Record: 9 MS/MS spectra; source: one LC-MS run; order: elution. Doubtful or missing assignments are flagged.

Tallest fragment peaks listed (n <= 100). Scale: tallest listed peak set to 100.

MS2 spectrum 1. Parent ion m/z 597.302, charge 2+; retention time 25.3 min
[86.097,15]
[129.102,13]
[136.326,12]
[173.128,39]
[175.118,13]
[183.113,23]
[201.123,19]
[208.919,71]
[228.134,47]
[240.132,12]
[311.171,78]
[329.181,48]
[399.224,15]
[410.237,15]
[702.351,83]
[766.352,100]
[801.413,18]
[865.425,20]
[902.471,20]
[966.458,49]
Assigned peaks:
766.352: y7
702.351: y7-64
311.171: b4-18
966.458: y9
329.181: b4
228.134: b3
173.128: VT-28 internal
183.113: VT-18 internal
865.425: y8
902.471: y9-64
201.123: VT internal
801.413: y8-64
410.237: b5-18
175.118: y1
Hits: {"GAVTVSTQM[+15.9949]AGR": "90%"}
From protein: Protein translocase subunit SecA (secA, A0A9R0NSB5)
Residues the ladder does not order: G1-V3, S6-G11

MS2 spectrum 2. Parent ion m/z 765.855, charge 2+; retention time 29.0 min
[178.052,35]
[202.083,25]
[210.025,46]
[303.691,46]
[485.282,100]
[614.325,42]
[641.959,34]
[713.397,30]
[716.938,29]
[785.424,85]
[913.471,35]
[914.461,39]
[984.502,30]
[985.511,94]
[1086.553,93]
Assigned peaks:
485.282: y5
614.325: y6
913.471: y9
984.502: y10
713.397: y7
202.083: b2
Hits: {"NSDETAEAVEPAAAR": "90%"}
From protein: Phosphoribose diphosphate:decaprenyl-phosphate phosphoribosyltransferase (RAM_01145, A0A9R0U5N5)
Residues the ladder does not order: N1-S2, D3-T5, E7-A8, P11-R15

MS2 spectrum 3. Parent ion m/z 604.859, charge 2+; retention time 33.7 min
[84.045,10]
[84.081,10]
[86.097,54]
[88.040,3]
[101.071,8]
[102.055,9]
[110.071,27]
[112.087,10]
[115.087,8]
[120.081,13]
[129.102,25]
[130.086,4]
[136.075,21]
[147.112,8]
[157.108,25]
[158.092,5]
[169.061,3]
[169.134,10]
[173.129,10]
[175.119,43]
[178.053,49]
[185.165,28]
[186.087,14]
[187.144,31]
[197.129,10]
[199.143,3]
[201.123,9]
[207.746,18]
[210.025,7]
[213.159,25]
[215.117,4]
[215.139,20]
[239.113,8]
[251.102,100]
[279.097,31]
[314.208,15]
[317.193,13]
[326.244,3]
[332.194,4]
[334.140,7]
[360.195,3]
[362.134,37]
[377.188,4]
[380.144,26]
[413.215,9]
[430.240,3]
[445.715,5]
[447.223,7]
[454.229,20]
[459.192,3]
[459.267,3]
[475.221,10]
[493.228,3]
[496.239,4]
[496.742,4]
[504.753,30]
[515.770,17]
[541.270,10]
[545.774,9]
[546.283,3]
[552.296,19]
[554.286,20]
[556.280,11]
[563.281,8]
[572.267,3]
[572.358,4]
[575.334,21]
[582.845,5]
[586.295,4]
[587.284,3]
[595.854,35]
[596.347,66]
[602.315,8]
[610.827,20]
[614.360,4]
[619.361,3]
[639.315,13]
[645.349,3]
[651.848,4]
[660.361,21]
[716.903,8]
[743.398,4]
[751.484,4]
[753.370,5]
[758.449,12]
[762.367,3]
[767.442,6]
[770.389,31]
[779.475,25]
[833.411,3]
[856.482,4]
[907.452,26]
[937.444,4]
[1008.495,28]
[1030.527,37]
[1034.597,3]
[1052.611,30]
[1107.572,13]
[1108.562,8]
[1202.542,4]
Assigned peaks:
596.347: precursor-17^2+
86.097: L/I immonium
175.119: y1
595.854: precursor-18^2+
1052.611: y10
157.108: y1-18
779.475: b7
84.045: E-18 immonium
112.087: R-17 immonium
102.055: E immonium
413.215: y4-17
158.092: y1-17
856.482: y8
614.360: y6
743.398: y7
751.484: a7
1034.597: b10
430.240: y4
Hits: {"RPVIEAIPTGR": "99%"}
From protein: Mannose-1-phosphate guanylyltransferase (RAM_05170, A0A9R0NS14)
Residues the ladder does not order: P2-V3, A6-I7, P8-G10

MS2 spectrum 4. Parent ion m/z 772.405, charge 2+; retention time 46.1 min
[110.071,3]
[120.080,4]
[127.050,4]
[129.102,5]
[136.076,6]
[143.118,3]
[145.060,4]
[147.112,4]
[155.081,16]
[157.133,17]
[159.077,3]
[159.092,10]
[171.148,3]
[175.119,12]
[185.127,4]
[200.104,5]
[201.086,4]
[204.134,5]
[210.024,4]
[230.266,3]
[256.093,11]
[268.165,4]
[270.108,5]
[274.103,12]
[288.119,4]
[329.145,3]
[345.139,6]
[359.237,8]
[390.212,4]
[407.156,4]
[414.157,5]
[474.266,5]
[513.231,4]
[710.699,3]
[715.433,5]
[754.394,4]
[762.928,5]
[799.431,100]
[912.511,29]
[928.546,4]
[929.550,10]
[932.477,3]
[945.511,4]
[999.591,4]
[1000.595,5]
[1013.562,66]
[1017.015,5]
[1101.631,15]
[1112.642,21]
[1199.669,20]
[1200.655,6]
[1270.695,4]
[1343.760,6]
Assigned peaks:
799.431: y7
1013.562: y9
912.511: y8
1112.642: y10
1199.669: y11
157.133: AL-28 internal
175.119: y1
274.103: b3
256.093: b3-18
359.237: y3
345.139: b4
474.266: y4
414.157: b5-18
270.108: SEA-18 internal
513.231: b6-18
1270.695: y12
288.119: SEA internal
145.060: b2
201.086: EA internal
127.050: b2-18
185.127: AL internal
159.077: AS internal
Hits: {"GSEASVTLPLDDALR": "99%"}
From protein: ESX secretion-associated protein EspG (RAM_44890, A0A9R0UE16)
Residues the ladder does not order: G1-S2, P9-D11, A13-L14

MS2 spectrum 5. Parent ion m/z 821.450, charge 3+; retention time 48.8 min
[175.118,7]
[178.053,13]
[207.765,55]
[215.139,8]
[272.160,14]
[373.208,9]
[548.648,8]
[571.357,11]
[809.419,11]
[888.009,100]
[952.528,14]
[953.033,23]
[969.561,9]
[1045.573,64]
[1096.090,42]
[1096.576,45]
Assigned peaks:
888.009: y17^2+
1045.573: y20^2+
1096.090: y21^2+
953.033: y18^2+ iso1
952.528: y18^2+
272.160: b3
571.357: y5
969.561: y9
373.208: b4
215.139: LT internal
175.118: y1
Hits: {"SALTGEEPAVARPVDLDAVPSVLR": "90%"}
From protein: Magnesium chelatase subunit ChlI (RAM_25115, A0A9R0NZH4)
Residues the ladder does not order: S1-L3, G5-E6, P8-D15, L16-V19, P20-L23

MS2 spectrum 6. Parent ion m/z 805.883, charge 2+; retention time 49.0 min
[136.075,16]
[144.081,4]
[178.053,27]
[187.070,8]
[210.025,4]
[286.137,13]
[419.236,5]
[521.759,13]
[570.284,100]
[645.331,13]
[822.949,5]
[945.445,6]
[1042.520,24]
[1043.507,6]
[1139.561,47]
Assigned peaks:
570.284: y10^2+
1139.561: y10
1042.520: y9
645.331: y5
286.137: LGD internal
521.759: y9^2+
187.070: b2
945.445: y8
419.236: y3
Hits: {"GELGDPPGGWPEPFR": "90%"}
From protein: Pyruvate carboxylase (RAM_08940, A0A9R0NT92)
Residues the ladder does not order: G1-E2, L3-D5, G8-W10, P11-E12, P13-R15

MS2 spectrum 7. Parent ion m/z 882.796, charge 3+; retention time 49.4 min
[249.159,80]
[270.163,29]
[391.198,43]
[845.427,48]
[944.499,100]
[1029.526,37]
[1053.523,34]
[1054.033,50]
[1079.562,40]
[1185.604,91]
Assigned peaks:
944.499: y8
1185.604: y21^2+
249.159: a2
845.427: y7
391.198: b3
1029.526: y18^2+
Hits: {"LYNVVAYHVDKETGIVDLAEIER": "60%", "something unlisted": "40%"}

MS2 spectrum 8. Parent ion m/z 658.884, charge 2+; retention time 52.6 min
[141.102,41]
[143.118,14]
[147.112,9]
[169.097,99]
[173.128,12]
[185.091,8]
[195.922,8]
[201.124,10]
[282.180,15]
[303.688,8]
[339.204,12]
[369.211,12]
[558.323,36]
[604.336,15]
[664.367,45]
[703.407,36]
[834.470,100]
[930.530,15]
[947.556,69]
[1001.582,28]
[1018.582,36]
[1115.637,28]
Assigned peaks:
703.407: y7
1001.582: y10
604.336: y6
930.530: y9
369.211: b4-18
185.091: b2-18
Hits: {"TTLANLVSIATGR": "90%", "LSPALGIGAFLEK isolated at M+1": "5%"}
Different peptides fit this precursor.
From protein: Replication-associated recombination protein A (RAM_13770, A0A9R0NV86)
Residues the ladder does not order: T1-L3, N5-L6, S8-R13

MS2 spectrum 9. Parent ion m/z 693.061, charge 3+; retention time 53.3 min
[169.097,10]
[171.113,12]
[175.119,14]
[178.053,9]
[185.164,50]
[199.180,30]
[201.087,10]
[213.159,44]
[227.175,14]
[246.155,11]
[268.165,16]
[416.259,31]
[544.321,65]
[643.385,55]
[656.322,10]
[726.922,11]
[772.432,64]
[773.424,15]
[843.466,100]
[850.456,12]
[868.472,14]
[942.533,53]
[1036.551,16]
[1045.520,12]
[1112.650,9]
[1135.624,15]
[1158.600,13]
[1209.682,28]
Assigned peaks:
843.466: y8
544.321: y5
772.432: y7
643.385: y6
942.533: y9
185.164: a2
213.159: b2
416.259: y4
1209.682: y12
268.165: PAV internal
1036.551: b11
1135.624: b12
175.119: y1
868.472: b9
171.113: VA internal
850.456: b9-18
246.155: y2
169.097: PA internal
201.087: AE internal
1112.650: y11
Hits: {"LVAGDPLTTPAVVAEVQAVAR": "99%"}
From protein: uroporphyrinogen-III C-methyltransferase (RAM_02475, A0A9R0NQX2)
Residues the ladder does not order: L1-V2, A3-T9, A18-V19

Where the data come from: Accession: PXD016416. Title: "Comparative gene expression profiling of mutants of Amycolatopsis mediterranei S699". organism=Amycolatopsis mediterranei S699. The peptides come from proteins digested with trypsin. The instrument used was Q Exactive.